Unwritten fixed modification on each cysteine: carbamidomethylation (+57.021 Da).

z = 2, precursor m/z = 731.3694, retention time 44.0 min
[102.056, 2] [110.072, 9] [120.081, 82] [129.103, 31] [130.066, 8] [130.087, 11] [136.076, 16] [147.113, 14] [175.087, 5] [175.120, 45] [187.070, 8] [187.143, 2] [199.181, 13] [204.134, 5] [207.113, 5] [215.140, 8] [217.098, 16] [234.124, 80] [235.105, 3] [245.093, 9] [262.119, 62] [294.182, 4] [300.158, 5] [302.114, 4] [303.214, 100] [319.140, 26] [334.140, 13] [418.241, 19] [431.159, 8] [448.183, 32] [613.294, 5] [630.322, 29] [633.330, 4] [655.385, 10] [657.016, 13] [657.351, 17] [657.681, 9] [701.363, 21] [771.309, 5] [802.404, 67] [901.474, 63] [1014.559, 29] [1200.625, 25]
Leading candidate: NFGEIVTAPDDKR
Certainty: 99%
Mods: none
Monoisotopic mass: 1460.7260 Da
Error: -1.2 ppm
Order not fixed by the main ion series: N1-F2, P9-D10
Ion assignments:
ion	m/z
y1	175.120
y2	303.214
y3	418.241
y5	630.322
y6	701.363
y7	802.404
y8	901.474
y9	1014.559
y11	1200.625
b2	262.119
b3	319.140
b4	448.183
y5-NH3	613.294
b2-NH3	245.093
b3-NH3	302.114
b4-NH3	431.159
a2	234.124
GE internal	187.070
GEI internal	300.158
FGE internal	334.140
Imm-E	102.056
Imm-F	120.081

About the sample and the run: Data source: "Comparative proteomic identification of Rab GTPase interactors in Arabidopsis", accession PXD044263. Sample origin: Arabidopsis thaliana. The peptides result from digestion with trypsin. Acquisition instrument: Q Exactive.